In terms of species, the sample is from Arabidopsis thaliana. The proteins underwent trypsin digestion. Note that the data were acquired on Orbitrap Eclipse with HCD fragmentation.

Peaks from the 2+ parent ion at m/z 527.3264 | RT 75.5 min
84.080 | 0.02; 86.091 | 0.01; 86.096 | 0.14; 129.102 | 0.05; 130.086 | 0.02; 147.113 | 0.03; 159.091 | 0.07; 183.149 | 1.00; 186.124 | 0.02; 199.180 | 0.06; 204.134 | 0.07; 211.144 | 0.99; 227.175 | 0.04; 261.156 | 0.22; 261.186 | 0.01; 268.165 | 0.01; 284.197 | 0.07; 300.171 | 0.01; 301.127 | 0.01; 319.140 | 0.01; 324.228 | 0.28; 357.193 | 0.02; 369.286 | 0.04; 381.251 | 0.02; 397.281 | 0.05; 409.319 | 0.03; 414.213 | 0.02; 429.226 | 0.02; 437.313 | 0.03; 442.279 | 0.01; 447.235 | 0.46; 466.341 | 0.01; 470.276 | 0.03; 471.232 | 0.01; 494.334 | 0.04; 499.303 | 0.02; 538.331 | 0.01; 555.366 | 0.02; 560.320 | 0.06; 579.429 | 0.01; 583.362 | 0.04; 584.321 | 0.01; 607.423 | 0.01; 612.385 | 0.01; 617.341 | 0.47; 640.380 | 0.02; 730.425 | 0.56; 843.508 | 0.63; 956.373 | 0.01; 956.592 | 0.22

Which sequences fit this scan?
PLILGIWGGK
Confidence: secure, 99%

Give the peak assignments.
183.149 = a2, 211.144 = b2, 843.508 = y8, 730.425 = y7, 617.341 = y6, 447.235 = y4, 324.228 = b3, 956.592 = y9, 261.156 = y3, 86.096 = imm(L/I), 159.091 = imm(W), 284.197 = internal ILG, 204.134 = y2, 560.320 = y5, 199.180 = internal LI-CO, 397.281 = internal LILG, 129.102 = y1-H2O, 227.175 = internal LI, 494.334 = b5, 470.276 = internal LGIW, 437.313 = b4, 147.113 = y1, 409.319 = a4, 414.213 = internal GIWG, 357.193 = internal GIW, 84.080 = imm(K-NH3), 429.226 = y4-H2O, 186.124 = y2-H2O, 130.086 = y1-NH3, 607.423 = b6, 301.127 = internal WGG, 466.341 = a5, 300.171 = internal IW

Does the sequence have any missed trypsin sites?
No.

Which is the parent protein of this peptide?
Ribulose bisphosphate carboxylase/oxygenase activase, chloroplastic (RCA, P10896), residues 158 to 167; number of other genes with the same peptide: 3.

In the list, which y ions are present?
y1, y2, y3, y4, y5, y6, y7, y8 and y9.